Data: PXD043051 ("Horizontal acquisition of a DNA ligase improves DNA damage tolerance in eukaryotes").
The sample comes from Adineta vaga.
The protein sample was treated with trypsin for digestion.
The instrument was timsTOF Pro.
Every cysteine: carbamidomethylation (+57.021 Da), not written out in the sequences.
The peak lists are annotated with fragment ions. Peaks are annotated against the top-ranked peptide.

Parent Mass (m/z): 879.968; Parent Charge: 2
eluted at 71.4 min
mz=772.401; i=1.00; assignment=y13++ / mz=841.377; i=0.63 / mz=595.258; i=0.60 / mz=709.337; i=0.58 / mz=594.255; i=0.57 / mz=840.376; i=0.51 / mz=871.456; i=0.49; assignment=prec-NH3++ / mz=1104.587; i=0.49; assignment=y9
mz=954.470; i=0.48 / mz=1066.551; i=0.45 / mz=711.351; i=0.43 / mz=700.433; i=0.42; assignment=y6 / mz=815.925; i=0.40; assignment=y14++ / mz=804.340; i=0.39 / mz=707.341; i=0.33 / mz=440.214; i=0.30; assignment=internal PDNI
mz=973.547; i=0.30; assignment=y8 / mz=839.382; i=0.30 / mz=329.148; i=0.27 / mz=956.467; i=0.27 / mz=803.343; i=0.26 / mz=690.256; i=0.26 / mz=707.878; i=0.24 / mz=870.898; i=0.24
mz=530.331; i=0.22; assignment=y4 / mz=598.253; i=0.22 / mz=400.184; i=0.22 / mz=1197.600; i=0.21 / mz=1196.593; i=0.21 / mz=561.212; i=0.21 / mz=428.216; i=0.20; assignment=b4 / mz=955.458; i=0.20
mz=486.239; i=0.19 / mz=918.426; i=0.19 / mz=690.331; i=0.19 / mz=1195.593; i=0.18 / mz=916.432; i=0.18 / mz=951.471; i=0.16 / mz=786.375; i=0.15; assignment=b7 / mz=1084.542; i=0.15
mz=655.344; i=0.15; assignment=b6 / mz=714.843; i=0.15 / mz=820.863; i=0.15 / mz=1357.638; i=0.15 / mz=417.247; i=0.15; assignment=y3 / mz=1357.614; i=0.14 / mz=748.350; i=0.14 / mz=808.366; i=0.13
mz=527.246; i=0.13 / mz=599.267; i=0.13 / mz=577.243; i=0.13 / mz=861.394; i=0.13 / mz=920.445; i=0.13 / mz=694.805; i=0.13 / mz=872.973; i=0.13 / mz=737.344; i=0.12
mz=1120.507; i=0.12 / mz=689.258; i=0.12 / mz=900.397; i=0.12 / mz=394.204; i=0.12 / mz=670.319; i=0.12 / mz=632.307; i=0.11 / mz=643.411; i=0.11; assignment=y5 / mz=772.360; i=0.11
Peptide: KSPDNIMCLGILIER (almost certain, 99%)
Chemical formula: C75H131N21O23S2 | Backbone bonds with an ion: 9 of 14 | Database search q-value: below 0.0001